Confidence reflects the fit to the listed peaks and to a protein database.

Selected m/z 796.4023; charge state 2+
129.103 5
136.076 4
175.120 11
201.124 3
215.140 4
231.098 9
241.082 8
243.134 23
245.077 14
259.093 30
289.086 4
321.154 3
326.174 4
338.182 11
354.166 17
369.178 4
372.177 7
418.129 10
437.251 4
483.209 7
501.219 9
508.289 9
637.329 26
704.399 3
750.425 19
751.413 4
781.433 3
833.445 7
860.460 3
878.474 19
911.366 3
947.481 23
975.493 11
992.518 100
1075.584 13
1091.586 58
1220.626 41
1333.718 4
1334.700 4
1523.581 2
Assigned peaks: y1 (175.120) | y2 (338.182) | y3 (437.251) | y4 (508.289) | y5 (637.329) | y7 (878.474) | y8 (992.518) | y9 (1091.586) | y10 (1220.626) | y11 (1333.718) | b2 (259.093) | b3 (372.177) | b4 (501.219) | y2-17 (321.154) | y7-18 (860.460) | y8-17 (975.493) | b2-18 (241.082) | b3-18 (354.166) | b4-18 (483.209) | a2 (231.098) | internal EL-28 (215.140) | internal EL (243.134) | Imm-Y (136.076)
Candidates, best first: {"EELEVNQIEAVYR": 0.99}
Modifications: none | Calculated monoisotopic mass: 1590.7890 Da | Precursor mass error: +0.7 ppm | Intensity explained: 77% | Bond coverage: 10 of 12 | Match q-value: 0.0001 | Organism: Trichoplusia ni | Neutral mass: 1590.790 Da | Order taken from the database: Q7-I8

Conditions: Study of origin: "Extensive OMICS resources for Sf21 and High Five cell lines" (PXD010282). The study's record names Spodoptera frugiperda and Trichoplusia ni. The sample: strain: High Five; material: cells; extract: tryptic peptides, high pH reversed-phase prefractionated; method: MaxQuant Andromeda peak list, HCD FTMS. Proteins were subjected to digestion with trypsin. Charge deconvolution was applied to those fragments whose charge was readable.